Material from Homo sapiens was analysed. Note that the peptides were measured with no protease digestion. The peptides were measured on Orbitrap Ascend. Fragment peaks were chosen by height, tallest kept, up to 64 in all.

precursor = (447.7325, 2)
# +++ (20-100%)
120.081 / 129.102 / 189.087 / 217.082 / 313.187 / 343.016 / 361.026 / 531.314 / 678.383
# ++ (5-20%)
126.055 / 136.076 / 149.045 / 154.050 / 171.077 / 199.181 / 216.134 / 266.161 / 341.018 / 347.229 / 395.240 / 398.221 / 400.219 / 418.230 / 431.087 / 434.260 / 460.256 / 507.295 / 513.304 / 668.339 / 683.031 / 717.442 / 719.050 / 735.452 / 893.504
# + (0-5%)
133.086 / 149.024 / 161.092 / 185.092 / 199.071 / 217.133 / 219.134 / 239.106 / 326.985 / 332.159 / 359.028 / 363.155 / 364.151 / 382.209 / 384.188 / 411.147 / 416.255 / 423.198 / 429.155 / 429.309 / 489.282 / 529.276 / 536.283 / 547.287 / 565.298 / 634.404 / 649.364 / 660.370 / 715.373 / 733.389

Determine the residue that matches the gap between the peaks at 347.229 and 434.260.
That is a gap of 87.031, so it matches serine (S) (residue mass 87.032).

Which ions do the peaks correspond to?
219.134 y2 | 347.229 y3 | 434.260 y4 | 531.314 y5 | 266.161 y5²⁺ | 678.383 y6 | 217.082 b2 | 364.151 b3 | 416.255 y4-H2O | 513.304 y5-H2O | 660.370 y6-H2O | 199.071 b2-H2O | 189.087 a2 | 185.092 internal PS | 216.134 internal SK | 313.187 internal PSK | 332.159 internal FPS | 400.219 internal PSKS | 460.256 internal FPSK | 120.081 imm F

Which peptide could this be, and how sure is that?
SEFPSKSI - 0.99

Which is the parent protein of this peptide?
PHD finger protein 3 (PHF3, Q92576), residues 1773 to 1780.